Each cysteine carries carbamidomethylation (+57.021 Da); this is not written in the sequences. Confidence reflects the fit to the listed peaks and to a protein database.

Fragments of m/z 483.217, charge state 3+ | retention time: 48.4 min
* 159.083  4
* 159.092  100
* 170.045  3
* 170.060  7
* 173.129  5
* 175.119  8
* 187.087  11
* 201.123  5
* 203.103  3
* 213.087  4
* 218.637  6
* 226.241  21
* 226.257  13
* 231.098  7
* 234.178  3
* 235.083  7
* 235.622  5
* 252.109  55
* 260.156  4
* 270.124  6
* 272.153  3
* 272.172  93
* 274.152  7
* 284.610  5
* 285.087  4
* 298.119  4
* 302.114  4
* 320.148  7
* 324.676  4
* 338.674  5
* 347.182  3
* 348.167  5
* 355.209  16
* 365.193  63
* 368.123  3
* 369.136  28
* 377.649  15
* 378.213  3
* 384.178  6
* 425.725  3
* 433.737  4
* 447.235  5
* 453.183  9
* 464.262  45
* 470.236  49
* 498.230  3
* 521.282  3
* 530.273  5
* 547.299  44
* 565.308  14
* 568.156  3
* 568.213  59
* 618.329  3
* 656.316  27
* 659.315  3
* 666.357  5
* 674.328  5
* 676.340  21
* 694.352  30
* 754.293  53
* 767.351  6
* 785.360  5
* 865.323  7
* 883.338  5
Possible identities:
- NHIVTEWDT[Phospho]PR (confident)
Modified residues: phosphorylation on T9; Monoisotopic mass: 1446.6293 Da; Cleavages seen: 9 of 10; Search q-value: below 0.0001; Precursor neutral mass: 1446.629 Da; Residues whose order the peaks leave open: N1-H2
Matched peaks: {"175.12": "y1", "272.17": "y2", "453.18": "y3", "568.21": "y4", "284.61": "y4^2", "754.29": "y5", "377.65": "y5^2", "883.34": "y6", "252.11": "b2", "365.19": "b3", "464.26": "b4", "565.31": "b5", "694.35": "b6", "498.23": "b8^2", "355.21": "y3-H3PO4", "470.24": "y4-H3PO4", "235.62": "y4-H3PO4^2", "656.32": "y5-H3PO4", "369.14": "y5-NH3^2", "785.36": "y6-H3PO4", "865.32": "y6-H2O", "235.08": "b2-NH3", "347.18": "b3-H2O", "348.17": "b3-NH3", "447.24": "b4-NH3", "547.30": "b5-H2O", "274.15": "b5-H2O^2", "676.34": "b6-H2O", "338.67": "b6-H2O^2", "666.36": "a6", "173.13": "int VT-CO", "201.12": "int VT", "203.10": "int TE-CO", "213.09": "int TE-H2O", "231.10": "int TE", "302.11": "int WD", "159.09": "imm W"}

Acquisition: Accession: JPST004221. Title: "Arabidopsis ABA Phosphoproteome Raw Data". Species: Arabidopsis thaliana. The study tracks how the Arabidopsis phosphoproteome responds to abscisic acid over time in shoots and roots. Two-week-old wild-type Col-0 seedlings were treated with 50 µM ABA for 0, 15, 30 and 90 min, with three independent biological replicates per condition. The sample: strain: Col-0; genotype: wild type; material: shoot; treatment: abscisic acid (ABA); dose: 50 µM; time: 90 min; extract: phosphopeptide enrichment (HAMMOC). The protease used was trypsin. For these measurements the instrument was Q Exactive and fragmentation was done by HCD.